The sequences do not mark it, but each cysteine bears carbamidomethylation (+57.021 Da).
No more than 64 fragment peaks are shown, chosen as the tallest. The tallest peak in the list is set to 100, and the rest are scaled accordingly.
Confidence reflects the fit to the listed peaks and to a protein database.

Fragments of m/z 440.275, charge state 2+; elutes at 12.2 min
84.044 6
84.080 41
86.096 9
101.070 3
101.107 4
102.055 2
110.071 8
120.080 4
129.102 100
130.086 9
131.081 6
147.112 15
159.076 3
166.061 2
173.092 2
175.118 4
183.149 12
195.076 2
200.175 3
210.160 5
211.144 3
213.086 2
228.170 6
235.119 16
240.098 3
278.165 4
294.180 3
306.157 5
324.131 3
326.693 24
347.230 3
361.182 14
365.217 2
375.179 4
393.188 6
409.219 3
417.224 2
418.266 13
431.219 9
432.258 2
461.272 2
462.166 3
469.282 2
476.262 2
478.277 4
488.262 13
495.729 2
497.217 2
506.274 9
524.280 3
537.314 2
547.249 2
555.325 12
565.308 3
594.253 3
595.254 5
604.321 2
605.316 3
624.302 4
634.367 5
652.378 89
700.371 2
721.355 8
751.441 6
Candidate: KVPHASIK
Match confidence: 99%
Runners-up: nothing close
Modified residues: none
Calculated mass: 878.5338 Da
Cleavages seen: 6 of 7
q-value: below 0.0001
Taxon: Toxoplasma gondii
Marked peaks: {"129.10": "y1-H2O", "652.38": "y6", "84.08": "Imm-K-NH3", "326.69": "y6++", "147.11": "y1", "418.27": "y4", "555.33": "y5", "506.27": "PHASI internal", "86.10": "Imm-L/I", "130.09": "y1-NH3", "110.07": "Imm-H", "751.44": "y7", "393.19": "PHAS internal", "228.17": "b2", "634.37": "y6-H2O", "210.16": "b2-H2O", "306.16": "PHA internal", "101.11": "a1", "278.17": "y5++", "347.23": "y3", "200.18": "a2", "211.14": "b2-NH3", "409.22": "HASI internal", "537.31": "y5-H2O"}

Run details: Material from Toxoplasma gondii ME49 was analysed. Sample details: strain: ME49; extract: in-gel tryptic digest. Enzyme: trypsin. Data acquired on Orbitrap Eclipse.